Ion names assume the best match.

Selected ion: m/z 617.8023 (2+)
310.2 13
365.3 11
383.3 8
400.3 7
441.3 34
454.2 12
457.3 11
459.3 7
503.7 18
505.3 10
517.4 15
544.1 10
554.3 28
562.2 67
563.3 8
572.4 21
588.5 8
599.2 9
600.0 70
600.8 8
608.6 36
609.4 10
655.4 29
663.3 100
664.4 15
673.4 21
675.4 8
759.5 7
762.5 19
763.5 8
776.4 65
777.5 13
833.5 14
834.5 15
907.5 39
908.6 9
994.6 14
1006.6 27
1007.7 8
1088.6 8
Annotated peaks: 505.3 = y4, 562.2 = y5, 663.3 = y6, 776.4 = y7, 907.5 = y8, 454.2 = y8++, 1006.6 = y9, 503.7 = y9++, 459.3 = b4, 572.4 = b5, 673.4 = b6, 759.5 = y7-NH3, 310.2 = b3-H2O, 441.3 = b4-H2O, 554.3 = b5-H2O, 655.4 = b6-H2O, 608.6 = precursor-H2O++, 563.3 = y5 isotope, 664.4 = y6 isotope, 777.5 = y7 isotope, 908.6 = y8 isotope, 1007.7 = y9 isotope
Likeliest peptide: EVVMLTGDNEK (confidence 99%)
Mods: none | Monoisotopic mass: 1233.5911 Da | Matched intensity: 70% | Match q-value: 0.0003 | Neutral mass: 1233.590 Da | Order taken from the database: E1-V2, D8-K11

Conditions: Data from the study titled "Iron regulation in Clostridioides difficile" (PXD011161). The material is from Clostridioides difficile 050-P50-2011. Digestion of the proteins employed trypsin. How were the spectra acquired? On LTQ Orbitrap Elite, using CID. Low-resolution MS/MS; allow 0.5 m/z on fragment masses.